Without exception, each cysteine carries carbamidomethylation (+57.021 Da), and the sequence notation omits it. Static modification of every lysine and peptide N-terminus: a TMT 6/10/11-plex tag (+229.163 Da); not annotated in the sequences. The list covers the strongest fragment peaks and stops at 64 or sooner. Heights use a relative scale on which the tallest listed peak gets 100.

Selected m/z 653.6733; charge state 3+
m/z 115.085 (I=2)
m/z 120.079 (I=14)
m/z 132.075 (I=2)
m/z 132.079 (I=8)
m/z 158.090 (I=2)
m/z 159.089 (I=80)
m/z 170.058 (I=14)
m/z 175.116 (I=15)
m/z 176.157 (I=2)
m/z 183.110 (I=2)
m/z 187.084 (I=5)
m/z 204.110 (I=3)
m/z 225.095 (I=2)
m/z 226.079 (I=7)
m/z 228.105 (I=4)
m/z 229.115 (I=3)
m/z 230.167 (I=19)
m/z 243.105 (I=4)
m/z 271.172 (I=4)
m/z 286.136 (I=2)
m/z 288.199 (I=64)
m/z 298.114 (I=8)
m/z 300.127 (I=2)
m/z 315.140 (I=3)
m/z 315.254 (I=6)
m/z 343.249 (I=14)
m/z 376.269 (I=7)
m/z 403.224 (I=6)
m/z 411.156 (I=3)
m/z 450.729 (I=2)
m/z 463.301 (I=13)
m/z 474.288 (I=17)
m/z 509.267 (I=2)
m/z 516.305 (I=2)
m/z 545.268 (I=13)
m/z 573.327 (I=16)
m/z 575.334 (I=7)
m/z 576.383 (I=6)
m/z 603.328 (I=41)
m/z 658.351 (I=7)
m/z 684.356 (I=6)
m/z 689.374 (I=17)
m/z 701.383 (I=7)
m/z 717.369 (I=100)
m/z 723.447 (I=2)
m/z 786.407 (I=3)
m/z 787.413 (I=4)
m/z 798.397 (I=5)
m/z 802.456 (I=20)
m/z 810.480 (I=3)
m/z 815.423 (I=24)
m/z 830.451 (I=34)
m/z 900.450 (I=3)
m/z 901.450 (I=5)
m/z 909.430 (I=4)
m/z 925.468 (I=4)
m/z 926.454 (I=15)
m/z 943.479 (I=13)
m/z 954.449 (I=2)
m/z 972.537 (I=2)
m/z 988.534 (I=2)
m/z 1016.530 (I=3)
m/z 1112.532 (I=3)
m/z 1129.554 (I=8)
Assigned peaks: y1 +R at 175.12 | y2 +L at 288.20 | y3 +D at 403.22 | y4 +L at 516.31 | y5 +G at 573.33 | y6 +Q at 701.38 | y7 +N at 815.42 | y8 +Q at 943.48 | y9 +W at 1129.55 | b1 +I at 343.25 | b2 +M at 474.29 | b3 +E at 603.33 | b4 +N at 717.37 | b5 +I at 830.45 | b6 +W at 1016.53 | y1-17 at 158.09 | y2-17 at 271.17 | y6-17 at 684.36 | y7-17 at 798.40 | y8-18 at 925.47 | y8-17 at 926.45 | y9-17 at 1112.53 | a1 at 315.25 | a3 at 575.33 | a4 at 689.37 | a5 at 802.46 | a6 at 988.53 | internal-LD at 229.12 | internal-QN at 243.11 | internal-GLD at 286.14 | internal-NQG at 300.13 | internal-WQ at 315.14 | imm. W at 159.09 | whole tag at 230.17
Best candidate: IMENIWQNQGLDLR
Assignment confidence: almost certain, 99%
Calculated monoisotopic mass: 1958.0247 Da | Error: -13.6 ppm | Explained intensity: 79% | Backbone bonds with an ion: 13 of 13 | Species: Mus musculus

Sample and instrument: The sample under study is from Mus musculus. The protease used was trypsin. These are HCD spectra acquired on Orbitrap Exploris 240.